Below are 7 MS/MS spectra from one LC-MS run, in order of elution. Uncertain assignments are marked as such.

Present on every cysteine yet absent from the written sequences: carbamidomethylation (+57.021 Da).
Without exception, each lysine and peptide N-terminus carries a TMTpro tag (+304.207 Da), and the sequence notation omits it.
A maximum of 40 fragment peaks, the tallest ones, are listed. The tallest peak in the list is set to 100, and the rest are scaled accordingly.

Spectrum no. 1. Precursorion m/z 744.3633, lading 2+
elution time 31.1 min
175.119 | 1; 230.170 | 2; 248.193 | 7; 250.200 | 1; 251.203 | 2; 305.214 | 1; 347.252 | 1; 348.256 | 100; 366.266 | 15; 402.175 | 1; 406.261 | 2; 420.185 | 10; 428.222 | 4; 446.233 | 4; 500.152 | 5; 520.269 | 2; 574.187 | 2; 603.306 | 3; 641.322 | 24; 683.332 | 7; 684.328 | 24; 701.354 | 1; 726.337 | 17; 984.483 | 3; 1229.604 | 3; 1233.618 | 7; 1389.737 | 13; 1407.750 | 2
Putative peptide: TPATQS(ph)AGSAGR [speculative, 25%]; alternatively TPATQSAGS(ph)AGR [speculative, 20%]; alternatively TPAT(ph)QSAGSAGR [speculative, 15%]; alternatively something else [tentative, 40%]
Positional isomers that this scan does not fully resolve.
Annotated peaks for the first candidate:
175.119 | 1 <y(1)>; 230.170 | 2 <unassigned>; 248.193 | 7 <unassigned>; 250.200 | 1 <unassigned>; 251.203 | 2 <unassigned>; 305.214 | 1 <cleaved tag>; 347.252 | 1 <unassigned>; 348.256 | 100 <unassigned>; 366.266 | 15 <unassigned>; 402.175 | 1 <unassigned>; 406.261 | 2 <b(1)>; 420.185 | 10 <unassigned>; 428.222 | 4 <unassigned>; 446.233 | 4 <unassigned>; 500.152 | 5 <unassigned>; 520.269 | 2 <unassigned>; 574.187 | 2 <unassigned>; 603.306 | 3 <unassigned>; 641.322 | 24 <unassigned>; 683.332 | 7 <unassigned>; 684.328 | 24 <unassigned>; 701.354 | 1 <unassigned>; 726.337 | 17 <unassigned>; 984.483 | 3 <y(11)-H3PO4>; 1229.604 | 3 <unassigned>; 1233.618 | 7 <unassigned>; 1389.737 | 13 <unassigned>; 1407.750 | 2 <unassigned>

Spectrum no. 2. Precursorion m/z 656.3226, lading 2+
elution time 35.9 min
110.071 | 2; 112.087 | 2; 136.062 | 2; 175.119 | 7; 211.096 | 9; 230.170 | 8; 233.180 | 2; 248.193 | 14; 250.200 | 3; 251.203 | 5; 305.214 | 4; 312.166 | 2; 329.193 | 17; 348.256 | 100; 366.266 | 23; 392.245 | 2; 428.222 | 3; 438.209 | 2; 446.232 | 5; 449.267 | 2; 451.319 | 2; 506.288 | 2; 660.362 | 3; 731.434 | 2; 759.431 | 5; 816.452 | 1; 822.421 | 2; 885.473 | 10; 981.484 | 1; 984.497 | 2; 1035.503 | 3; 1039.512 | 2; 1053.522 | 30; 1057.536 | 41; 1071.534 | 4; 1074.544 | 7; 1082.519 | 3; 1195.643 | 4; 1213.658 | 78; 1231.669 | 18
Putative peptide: SGGPGVGS(ph)PGR [good, 90%]
Modified residues: phosphorylation on S8
Theoretical neutral mass: 1310.6305 Da
Error: +0.1 ppm
Annotated peaks:
110.071 | 2 <unassigned>; 112.087 | 2 <R-NH3 immonium>; 136.062 | 2 <unassigned>; 175.119 | 7 <y(1)>; 211.096 | 9 <unassigned>; 230.170 | 8 <unassigned>; 233.180 | 2 <unassigned>; 248.193 | 14 <unassigned>; 250.200 | 3 <unassigned>; 251.203 | 5 <unassigned>; 305.214 | 4 <cleaved tag>; 312.166 | 2 <y(3)-NH3>; 329.193 | 17 <y(3)>; 348.256 | 100 <unassigned>; 366.266 | 23 <unassigned>; 392.245 | 2 <b(1)>; 428.222 | 3 <unassigned>; 438.209 | 2 <unassigned>; 446.232 | 5 <unassigned>; 449.267 | 2 <b(2)>; 451.319 | 2 <unassigned>; 506.288 | 2 <b(3)>; 660.362 | 3 <b(5)>; 731.434 | 2 <a(6)>; 759.431 | 5 <b(6)>; 816.452 | 1 <b(7)>; 822.421 | 2 <y(10)-H3PO4>; 885.473 | 10 <b(8)-H3PO4>; 981.484 | 1 <unassigned>; 984.497 | 2 <unassigned>; 1035.503 | 3 <unassigned>; 1039.512 | 2 <unassigned>; 1053.522 | 30 <unassigned>; 1057.536 | 41 <unassigned>; 1071.534 | 4 <unassigned>; 1074.544 | 7 <unassigned>; 1082.519 | 3 <unassigned>; 1195.643 | 4 <unassigned>; 1213.658 | 78 <unassigned>; 1231.669 | 18 <unassigned>

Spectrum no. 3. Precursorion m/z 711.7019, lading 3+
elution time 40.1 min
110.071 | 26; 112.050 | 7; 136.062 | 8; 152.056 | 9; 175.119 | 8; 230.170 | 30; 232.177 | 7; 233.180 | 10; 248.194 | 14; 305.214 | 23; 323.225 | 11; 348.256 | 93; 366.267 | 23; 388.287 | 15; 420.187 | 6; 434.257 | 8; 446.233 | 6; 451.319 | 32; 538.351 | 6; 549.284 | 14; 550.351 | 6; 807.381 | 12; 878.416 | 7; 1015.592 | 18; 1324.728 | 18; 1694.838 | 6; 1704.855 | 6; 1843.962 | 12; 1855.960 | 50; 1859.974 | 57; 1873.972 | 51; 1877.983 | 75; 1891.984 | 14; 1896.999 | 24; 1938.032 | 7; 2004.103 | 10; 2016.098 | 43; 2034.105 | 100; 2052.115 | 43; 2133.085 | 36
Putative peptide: EDS(ph)GSSSEKSK [tentative, 50%]; alternatively EDSGS(ph)SSEKSK [speculative, 20%]; alternatively EDSGSS(ph)SEKSK [speculative, 10%]; alternatively EDSGSSS(ph)EKSK [speculative, 10%]
Positional isomers that this scan does not fully resolve.
Annotated peaks for the first candidate:
110.071 | 26 <unassigned>; 112.050 | 7 <unassigned>; 136.062 | 8 <unassigned>; 152.056 | 9 <unassigned>; 175.119 | 8 <unassigned>; 230.170 | 30 <unassigned>; 232.177 | 7 <unassigned>; 233.180 | 10 <unassigned>; 248.194 | 14 <unassigned>; 305.214 | 23 <cleaved tag>; 323.225 | 11 <unassigned>; 348.256 | 93 <unassigned>; 366.267 | 23 <unassigned>; 388.287 | 15 <unassigned>; 420.187 | 6 <unassigned>; 434.257 | 8 <b(1)>; 446.233 | 6 <unassigned>; 451.319 | 32 <y(1)>; 538.351 | 6 <y(2)>; 549.284 | 14 <b(2)>; 550.351 | 6 <y(4)(2+)>; 807.381 | 12 <unassigned>; 878.416 | 7 <unassigned>; 1015.592 | 18 <unassigned>; 1324.728 | 18 <unassigned>; 1694.838 | 6 <unassigned>; 1704.855 | 6 <unassigned>; 1843.962 | 12 <unassigned>; 1855.960 | 50 <unassigned>; 1859.974 | 57 <unassigned>; 1873.972 | 51 <unassigned>; 1877.983 | 75 <unassigned>; 1891.984 | 14 <unassigned>; 1896.999 | 24 <unassigned>; 1938.032 | 7 <unassigned>; 2004.103 | 10 <unassigned>; 2016.098 | 43 <unassigned>; 2034.105 | 100 <unassigned>; 2052.115 | 43 <unassigned>; 2133.085 | 36 <precursor>

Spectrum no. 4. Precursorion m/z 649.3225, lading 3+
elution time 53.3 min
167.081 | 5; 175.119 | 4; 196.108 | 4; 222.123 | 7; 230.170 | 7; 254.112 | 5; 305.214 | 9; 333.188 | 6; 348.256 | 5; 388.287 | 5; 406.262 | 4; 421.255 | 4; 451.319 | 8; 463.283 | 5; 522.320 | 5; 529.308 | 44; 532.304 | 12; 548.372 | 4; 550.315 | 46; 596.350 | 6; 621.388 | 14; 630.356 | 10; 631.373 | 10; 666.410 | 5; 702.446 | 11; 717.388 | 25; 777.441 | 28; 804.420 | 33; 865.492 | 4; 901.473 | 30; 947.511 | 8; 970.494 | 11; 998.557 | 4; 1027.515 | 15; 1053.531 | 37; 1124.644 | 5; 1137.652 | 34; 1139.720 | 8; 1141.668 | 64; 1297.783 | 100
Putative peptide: TGSVQTS(ph)PSSTPVTGR [good, 95%]
Modified residues: phosphorylation on S7
Theoretical neutral mass: 1944.9478 Da
Error: -1.1 ppm
Annotated peaks:
167.081 | 5 <unassigned>; 175.119 | 4 <y(1)>; 196.108 | 4 <unassigned>; 222.123 | 7 <unassigned>; 230.170 | 7 <unassigned>; 254.112 | 5 <unassigned>; 305.214 | 9 <cleaved tag>; 333.188 | 6 <y(3)>; 348.256 | 5 <unassigned>; 388.287 | 5 <unassigned>; 406.262 | 4 <b(1)>; 421.255 | 4 <unassigned>; 451.319 | 8 <unassigned>; 463.283 | 5 <b(2)>; 522.320 | 5 <a(3)>; 529.308 | 44 <y(5)>; 532.304 | 12 <b(3)-H2O>; 548.372 | 4 <unassigned>; 550.315 | 46 <b(3)>; 596.350 | 6 <unassigned>; 621.388 | 14 <unassigned>; 630.356 | 10 <y(6)>; 631.373 | 10 <b(4)-H2O>; 666.410 | 5 <unassigned>; 702.446 | 11 <unassigned>; 717.388 | 25 <y(7)>; 777.441 | 28 <b(5)>; 804.420 | 33 <y(8)>; 865.492 | 4 <unassigned>; 901.473 | 30 <y(9)>; 947.511 | 8 <b(7)-H3PO4>; 970.494 | 11 <y(10)-H3PO4>; 998.557 | 4 <unassigned>; 1027.515 | 15 <unassigned>; 1053.531 | 37 <unassigned>; 1124.644 | 5 <unassigned>; 1137.652 | 34 <unassigned>; 1139.720 | 8 <unassigned>; 1141.668 | 64 <unassigned>; 1297.783 | 100 <unassigned>

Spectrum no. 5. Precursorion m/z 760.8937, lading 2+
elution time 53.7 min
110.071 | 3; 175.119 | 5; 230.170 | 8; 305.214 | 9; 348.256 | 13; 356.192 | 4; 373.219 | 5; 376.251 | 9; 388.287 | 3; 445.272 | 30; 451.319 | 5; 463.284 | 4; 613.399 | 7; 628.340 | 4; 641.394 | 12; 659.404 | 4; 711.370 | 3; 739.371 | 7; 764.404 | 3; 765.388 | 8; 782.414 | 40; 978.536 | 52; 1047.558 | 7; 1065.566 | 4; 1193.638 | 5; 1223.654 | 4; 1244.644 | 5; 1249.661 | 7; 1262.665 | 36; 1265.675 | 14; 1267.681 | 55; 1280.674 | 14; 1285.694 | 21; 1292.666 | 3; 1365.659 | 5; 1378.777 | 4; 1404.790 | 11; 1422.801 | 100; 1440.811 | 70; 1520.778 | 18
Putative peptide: AS(ph)PVPGPGTPTR [firm, 99%]
Modified residues: phosphorylation on S2
Theoretical neutral mass: 1519.7720 Da
Error: +0.5 ppm
Annotated peaks:
110.071 | 3 <unassigned>; 175.119 | 5 <y(1)>; 230.170 | 8 <unassigned>; 305.214 | 9 <cleaved tag>; 348.256 | 13 <a(1)>; 356.192 | 4 <y(3)-NH3>; 373.219 | 5 <y(3)>; 376.251 | 9 <b(1)>; 388.287 | 3 <unassigned>; 445.272 | 30 <b(2)-H3PO4>; 451.319 | 5 <unassigned>; 463.284 | 4 <unassigned>; 613.399 | 7 <unassigned>; 628.340 | 4 <y(6)>; 641.394 | 12 <b(4)-H3PO4>; 659.404 | 4 <unassigned>; 711.370 | 3 <unassigned>; 739.371 | 7 <b(4)>; 764.404 | 3 <y(8)-H2O>; 765.388 | 8 <y(8)-NH3>; 782.414 | 40 <y(8)>; 978.536 | 52 <y(10)>; 1047.558 | 7 <y(11)-H3PO4>; 1065.566 | 4 <unassigned>; 1193.638 | 5 <unassigned>; 1223.654 | 4 <unassigned>; 1244.644 | 5 <unassigned>; 1249.661 | 7 <unassigned>; 1262.665 | 36 <unassigned>; 1265.675 | 14 <unassigned>; 1267.681 | 55 <unassigned>; 1280.674 | 14 <unassigned>; 1285.694 | 21 <unassigned>; 1292.666 | 3 <unassigned>; 1365.659 | 5 <unassigned>; 1378.777 | 4 <unassigned>; 1404.790 | 11 <unassigned>; 1422.801 | 100 <unassigned>; 1440.811 | 70 <unassigned>; 1520.778 | 18 <precursor>

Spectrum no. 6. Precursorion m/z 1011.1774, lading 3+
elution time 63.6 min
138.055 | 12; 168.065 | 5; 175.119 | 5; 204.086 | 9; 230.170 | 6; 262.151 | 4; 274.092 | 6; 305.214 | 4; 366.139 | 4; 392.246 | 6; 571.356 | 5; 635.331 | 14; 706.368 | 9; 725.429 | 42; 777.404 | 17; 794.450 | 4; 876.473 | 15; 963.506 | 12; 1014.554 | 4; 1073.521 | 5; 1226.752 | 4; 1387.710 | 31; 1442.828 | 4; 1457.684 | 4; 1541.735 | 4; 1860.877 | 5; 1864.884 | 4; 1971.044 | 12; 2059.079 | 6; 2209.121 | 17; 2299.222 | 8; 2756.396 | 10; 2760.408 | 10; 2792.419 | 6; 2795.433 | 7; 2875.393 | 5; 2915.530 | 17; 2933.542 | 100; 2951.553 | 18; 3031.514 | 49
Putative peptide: SQDAAVSPSSEQSEKS(ph)PGPIVSR [firm, 98%]
Modified residues: phosphorylation on S16
Theoretical neutral mass: 3030.5156 Da
Error: -1.7 ppm
Annotated peaks:
138.055 | 12 <unassigned>; 168.065 | 5 <unassigned>; 175.119 | 5 <y(1)>; 204.086 | 9 <unassigned>; 230.170 | 6 <unassigned>; 262.151 | 4 <y(2)>; 274.092 | 6 <unassigned>; 305.214 | 4 <cleaved tag>; 366.139 | 4 <unassigned>; 392.246 | 6 <b(1)>; 571.356 | 5 <y(5)>; 635.331 | 14 <b(3)>; 706.368 | 9 <b(4)>; 725.429 | 42 <y(7)>; 777.404 | 17 <b(5)>; 794.450 | 4 <y(8)-H3PO4>; 876.473 | 15 <b(6)>; 963.506 | 12 <b(7)>; 1014.554 | 4 <unassigned>; 1073.521 | 5 <unassigned>; 1226.752 | 4 <y(9)-H3PO4>; 1387.710 | 31 <unassigned>; 1442.828 | 4 <y(11)-H3PO4>; 1457.684 | 4 <unassigned>; 1541.735 | 4 <unassigned>; 1860.877 | 5 <unassigned>; 1864.884 | 4 <unassigned>; 1971.044 | 12 <y(16)-H3PO4>; 2059.079 | 6 <unassigned>; 2209.121 | 17 <b(16)-H3PO4>; 2299.222 | 8 <y(20)-H3PO4>; 2756.396 | 10 <unassigned>; 2760.408 | 10 <unassigned>; 2792.419 | 6 <unassigned>; 2795.433 | 7 <unassigned>; 2875.393 | 5 <unassigned>; 2915.530 | 17 <unassigned>; 2933.542 | 100 <unassigned>; 2951.553 | 18 <unassigned>; 3031.514 | 49 <precursor>

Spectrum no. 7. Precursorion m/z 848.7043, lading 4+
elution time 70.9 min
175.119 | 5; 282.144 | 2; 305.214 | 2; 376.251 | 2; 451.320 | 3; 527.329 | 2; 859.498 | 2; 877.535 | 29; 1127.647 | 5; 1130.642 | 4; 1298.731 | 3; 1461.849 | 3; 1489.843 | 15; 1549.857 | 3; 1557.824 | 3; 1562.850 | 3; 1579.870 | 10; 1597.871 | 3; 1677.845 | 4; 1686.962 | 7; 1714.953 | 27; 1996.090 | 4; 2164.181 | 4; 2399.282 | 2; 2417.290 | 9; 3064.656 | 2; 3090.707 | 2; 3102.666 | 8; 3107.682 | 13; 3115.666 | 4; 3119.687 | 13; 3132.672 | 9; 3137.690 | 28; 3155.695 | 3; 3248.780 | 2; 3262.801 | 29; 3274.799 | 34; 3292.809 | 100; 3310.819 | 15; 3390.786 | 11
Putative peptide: AATATRPPGPPPAPQPPSPAPSS(ph)PPRPALAR [fair, 75%]; alternatively AATATRPPGPPPAPQPPSPAPS(ph)SPPRPALAR [speculative, 15%]
Positional isomers that this scan does not fully resolve.
Annotated peaks for the first candidate:
175.119 | 5 <y(1)>; 282.144 | 2 <internal-PPS>; 305.214 | 2 <cleaved tag>; 376.251 | 2 <b(1)>; 451.320 | 3 <unassigned>; 527.329 | 2 <y(5)>; 859.498 | 2 <b(6)-NH3>; 877.535 | 29 <y(8)>; 1127.647 | 5 <b(9)>; 1130.642 | 4 <y(11)-H3PO4>; 1298.731 | 3 <y(13)-H3PO4>; 1461.849 | 3 <a(13)>; 1489.843 | 15 <b(13)>; 1549.857 | 3 <unassigned>; 1557.824 | 3 <unassigned>; 1562.850 | 3 <unassigned>; 1579.870 | 10 <y(16)-H3PO4>; 1597.871 | 3 <unassigned>; 1677.845 | 4 <y(16)>; 1686.962 | 7 <a(15)>; 1714.953 | 27 <b(15)>; 1996.090 | 4 <b(18)>; 2164.181 | 4 <b(20)>; 2399.282 | 2 <unassigned>; 2417.290 | 9 <b(23)-H3PO4>; 3064.656 | 2 <unassigned>; 3090.707 | 2 <unassigned>; 3102.666 | 8 <unassigned>; 3107.682 | 13 <unassigned>; 3115.666 | 4 <unassigned>; 3119.687 | 13 <b(30)-H3PO4>; 3132.672 | 9 <unassigned>; 3137.690 | 28 <unassigned>; 3155.695 | 3 <unassigned>; 3248.780 | 2 <unassigned>; 3262.801 | 29 <unassigned>; 3274.799 | 34 <unassigned>; 3292.809 | 100 <unassigned>; 3310.819 | 15 <unassigned>; 3390.786 | 11 <unassigned>

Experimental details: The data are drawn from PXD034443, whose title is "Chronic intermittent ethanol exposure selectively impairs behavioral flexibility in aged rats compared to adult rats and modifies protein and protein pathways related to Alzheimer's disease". Organism of origin: Rattus norvegicus. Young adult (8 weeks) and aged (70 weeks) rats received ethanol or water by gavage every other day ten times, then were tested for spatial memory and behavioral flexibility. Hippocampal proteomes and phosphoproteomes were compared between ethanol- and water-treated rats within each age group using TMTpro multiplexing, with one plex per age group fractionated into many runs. Sample details: material: hippocampus; time: aged (70 weeks old at start); extract: phosphopeptide enrichment; tmt mix: ethanol gavage and water gavage rats; fraction: 5. The enzyme used for digestion was trypsin. The data come from Q Exactive HF.